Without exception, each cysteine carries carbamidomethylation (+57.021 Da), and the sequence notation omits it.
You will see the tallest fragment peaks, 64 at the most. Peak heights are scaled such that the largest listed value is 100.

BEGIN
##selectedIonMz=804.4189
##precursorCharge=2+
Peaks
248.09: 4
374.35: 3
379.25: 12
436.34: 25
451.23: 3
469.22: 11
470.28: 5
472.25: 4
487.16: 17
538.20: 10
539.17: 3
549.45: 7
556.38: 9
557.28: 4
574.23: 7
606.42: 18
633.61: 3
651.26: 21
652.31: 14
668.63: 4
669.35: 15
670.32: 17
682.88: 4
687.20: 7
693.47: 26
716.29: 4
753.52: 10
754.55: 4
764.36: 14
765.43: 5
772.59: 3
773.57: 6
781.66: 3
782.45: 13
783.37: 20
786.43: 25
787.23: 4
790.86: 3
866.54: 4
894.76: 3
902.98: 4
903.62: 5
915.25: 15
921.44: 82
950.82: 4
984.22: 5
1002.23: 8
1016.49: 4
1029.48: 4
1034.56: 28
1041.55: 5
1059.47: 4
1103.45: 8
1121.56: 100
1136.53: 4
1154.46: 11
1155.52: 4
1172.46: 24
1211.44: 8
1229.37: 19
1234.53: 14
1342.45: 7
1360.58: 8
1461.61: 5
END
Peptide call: ASNTLSIIDSGIGMTK (99%)
Mods: none
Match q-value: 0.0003
Peak labels: 1121.56 [y11+] | 921.44 [y9+] | 1034.56 [y10+] | 693.47 [y7+] | 436.34 [y4+] | 1172.46 [b12+] | 783.37 [b8-NH3+] | 1229.37 [b13+] | 606.42 [y6+] | 487.16 [b5+] | 670.32 [b7-NH3+] | 915.25 [b9+] | 669.35 [b7-H2O+] | 1234.53 [y12+] | 782.45 [b8-H2O+] | 379.25 [y3+] | 469.22 [b5-H2O+] | 1154.46 [b12-H2O+] | 556.38 [b6-H2O+] | 1360.58 [b14+] | 1103.45 [y11-H2O+] | 549.45 [y5+] | 687.20 [b7+] | 574.23 [b6+] | 1041.55 [b11-H2O+] | 1461.61 [b15+] | 248.09 [y2+] | 1016.49 [y10-H2O+] | 668.63 [y13++] | 1059.47 [b11+]

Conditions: Organism of origin: Oryza sativa. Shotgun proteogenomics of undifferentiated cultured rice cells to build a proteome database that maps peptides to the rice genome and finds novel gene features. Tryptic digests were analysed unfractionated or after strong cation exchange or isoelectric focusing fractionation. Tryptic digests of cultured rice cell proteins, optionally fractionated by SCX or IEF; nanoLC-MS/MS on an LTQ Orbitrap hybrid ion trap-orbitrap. Experimental condition: material: undifferentiated cultured cells; extract: tryptic digest. Digestion of the proteins employed trypsin. Instrument of acquisition: LTQ Orbitrap. Expect fragment mass errors of up to 0.5 m/z.